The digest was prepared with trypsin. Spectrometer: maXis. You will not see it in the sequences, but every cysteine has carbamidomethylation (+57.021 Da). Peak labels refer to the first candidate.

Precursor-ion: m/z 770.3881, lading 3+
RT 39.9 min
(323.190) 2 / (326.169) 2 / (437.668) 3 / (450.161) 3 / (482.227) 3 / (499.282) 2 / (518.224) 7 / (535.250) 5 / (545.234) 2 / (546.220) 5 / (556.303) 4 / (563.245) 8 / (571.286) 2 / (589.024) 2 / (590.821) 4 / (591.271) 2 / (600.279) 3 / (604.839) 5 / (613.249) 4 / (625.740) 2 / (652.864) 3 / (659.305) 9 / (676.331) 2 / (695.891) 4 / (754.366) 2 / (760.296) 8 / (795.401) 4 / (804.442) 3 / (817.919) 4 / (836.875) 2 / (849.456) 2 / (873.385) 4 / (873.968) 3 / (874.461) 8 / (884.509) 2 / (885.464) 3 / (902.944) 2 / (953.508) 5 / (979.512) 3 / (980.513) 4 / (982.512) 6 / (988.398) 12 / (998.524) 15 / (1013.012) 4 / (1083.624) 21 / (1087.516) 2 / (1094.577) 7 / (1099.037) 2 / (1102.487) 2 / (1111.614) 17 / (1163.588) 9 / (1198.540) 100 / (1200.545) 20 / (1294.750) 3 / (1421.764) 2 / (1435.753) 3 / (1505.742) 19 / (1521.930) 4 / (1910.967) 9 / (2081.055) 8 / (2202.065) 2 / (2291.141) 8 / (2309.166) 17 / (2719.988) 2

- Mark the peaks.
  1198.540 is y9; 1083.624 is a10; 1505.742 is y12; 1111.614 is b10; 2309.166 is parent; 998.524 is b9; 988.398 is y7; 659.305 is b6-NH3; 2081.055 is y17; 563.245 is b5; 760.296 is y5; 1094.577 is b10-NH3; 546.220 is b5-NH3; 535.250 is a5; 604.839 is b11^2; 556.303 is b10^2; 980.513 is b9-H2O; 613.249 is y4; 873.385 is y6; 873.968 is y14^2; 652.864 is b12-NH3^2; 450.161 is internal DGNY; 482.227 is y3; 676.331 is b6; 326.169 is internal PLD; 591.271 is y9-NH3^2; 545.234 is b5-H2O

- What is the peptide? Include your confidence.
  LDGNYLKPPIPLDLM(ox)MCFR
Confidence in the match: very likely
Close rivals: LDGNYLKPPIPLDLMM(ox)CFR - long shot
Same sequence; the site is what is uncertain.

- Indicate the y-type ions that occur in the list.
  y3, y4, y5, y6, y7, y9, y12, y14 and y17.